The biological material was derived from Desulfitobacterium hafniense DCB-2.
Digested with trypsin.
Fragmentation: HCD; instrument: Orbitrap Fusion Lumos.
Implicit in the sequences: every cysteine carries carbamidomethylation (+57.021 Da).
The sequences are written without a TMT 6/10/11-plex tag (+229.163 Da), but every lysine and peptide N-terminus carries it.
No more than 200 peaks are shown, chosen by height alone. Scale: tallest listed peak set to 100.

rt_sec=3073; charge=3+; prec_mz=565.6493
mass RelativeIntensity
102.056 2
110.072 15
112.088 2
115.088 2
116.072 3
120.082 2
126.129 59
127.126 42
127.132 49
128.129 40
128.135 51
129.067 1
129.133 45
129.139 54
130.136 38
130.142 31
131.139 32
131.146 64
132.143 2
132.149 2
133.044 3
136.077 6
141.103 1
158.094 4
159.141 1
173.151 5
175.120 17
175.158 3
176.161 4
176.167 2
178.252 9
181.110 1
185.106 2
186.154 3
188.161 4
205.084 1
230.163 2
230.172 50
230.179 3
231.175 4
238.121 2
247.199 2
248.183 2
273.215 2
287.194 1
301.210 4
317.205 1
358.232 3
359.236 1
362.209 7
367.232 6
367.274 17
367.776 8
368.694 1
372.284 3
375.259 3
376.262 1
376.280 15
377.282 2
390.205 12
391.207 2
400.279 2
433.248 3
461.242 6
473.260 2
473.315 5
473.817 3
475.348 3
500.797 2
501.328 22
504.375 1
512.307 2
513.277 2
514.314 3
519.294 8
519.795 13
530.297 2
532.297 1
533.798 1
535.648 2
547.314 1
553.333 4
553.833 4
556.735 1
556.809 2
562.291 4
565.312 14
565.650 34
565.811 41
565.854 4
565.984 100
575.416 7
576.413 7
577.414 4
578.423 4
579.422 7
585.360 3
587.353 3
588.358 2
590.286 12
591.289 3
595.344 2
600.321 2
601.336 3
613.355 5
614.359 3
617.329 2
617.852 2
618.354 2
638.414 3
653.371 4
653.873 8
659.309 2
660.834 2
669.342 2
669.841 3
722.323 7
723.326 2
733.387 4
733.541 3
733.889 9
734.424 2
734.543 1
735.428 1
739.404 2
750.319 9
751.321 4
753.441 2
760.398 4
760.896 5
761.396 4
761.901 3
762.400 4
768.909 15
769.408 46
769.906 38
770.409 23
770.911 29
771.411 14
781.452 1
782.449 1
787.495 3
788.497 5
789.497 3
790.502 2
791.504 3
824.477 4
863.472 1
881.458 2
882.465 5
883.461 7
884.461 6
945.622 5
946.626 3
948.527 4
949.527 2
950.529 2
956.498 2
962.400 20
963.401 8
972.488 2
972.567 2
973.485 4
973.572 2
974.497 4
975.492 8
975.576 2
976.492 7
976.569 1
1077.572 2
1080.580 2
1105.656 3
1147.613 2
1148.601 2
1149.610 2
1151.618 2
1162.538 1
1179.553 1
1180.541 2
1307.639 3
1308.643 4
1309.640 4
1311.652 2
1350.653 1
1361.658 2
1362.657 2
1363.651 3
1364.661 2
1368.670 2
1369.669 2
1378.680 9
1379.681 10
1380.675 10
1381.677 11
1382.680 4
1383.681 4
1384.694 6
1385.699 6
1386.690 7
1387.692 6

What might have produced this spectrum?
{"CAECPDKK": "99%"}

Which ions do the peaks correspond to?
102.06 imm E, 126.13 reporter ion, 127.13 reporter ion, 127.13 reporter ion, 128.13 reporter ion, 128.14 reporter ion, 129.13 reporter ion, 129.14 reporter ion, 130.14 reporter ion, 130.14 reporter ion, 131.14 reporter ion, 131.15 reporter ion, 132.14 reporter ion M+1, 132.15 reporter ion M+1, 133.04 imm C(cam), 230.17 tag ion, 231.18 tag ion M+1, 362.21 a1, 367.27 y2++, 367.78 y2++ M+1, 376.28 y1, 377.28 y1 M+1, 390.21 b1, 391.21 b1 M+1, 433.25 a2, 461.24 b2, 473.32 y4++, 473.82 y4++ M+1, 553.33 y5++, 553.83 y5++ M+1, 562.29 a3, 565.65 precursor+++, 590.29 b3, 591.29 b3 M+1, 617.85 y6++, 618.35 y6++ M+1, 653.37 y7++, 722.32 a4, 723.33 a4 M+1, 733.54 y2, 734.54 y2 M+1, 750.32 b4, 751.32 b4 M+1, 945.62 y4, 946.63 y4 M+1, 962.40 b6, 963.40 b6 M+1, 1105.66 y5

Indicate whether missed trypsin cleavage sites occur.
Number missed: 1, directly after K7.

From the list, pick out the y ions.
y1, y2, y4, y5, y6 and y7.